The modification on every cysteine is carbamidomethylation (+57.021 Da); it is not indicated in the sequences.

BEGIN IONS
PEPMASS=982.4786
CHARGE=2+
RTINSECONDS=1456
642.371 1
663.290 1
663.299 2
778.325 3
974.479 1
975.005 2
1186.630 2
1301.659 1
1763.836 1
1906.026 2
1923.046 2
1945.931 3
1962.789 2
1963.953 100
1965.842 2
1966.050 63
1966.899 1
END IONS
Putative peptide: VTIDKDNTTVVN[Deamidated]GGGEESK, uncertain
Ion assignments: {"663.290": "y7", "778.325": "y8 +N[Deamidated]", "1763.836": "y17", "1186.630": "b11", "1301.659": "b12 +N[Deamidated]", "1963.953": "precursor"}

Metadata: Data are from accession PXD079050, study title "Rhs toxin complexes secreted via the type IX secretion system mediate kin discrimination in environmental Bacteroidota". Source organism: Chryseobacterium nematophagum. Overnight culture supernatants were filtered and proteins precipitated with TCA, then digested with trypsin by FASP. Peptides were run by nanoLC on a C18 Aurora column coupled to a timsTOF HT in DDA-PASEF mode. The sample: material: culture supernatant (secreted proteins); genotype: wild type; time: overnight culture; extract: TCA precipitation. Proteins were proteolysed with trypsin. The peptides were measured on timsTOF HT.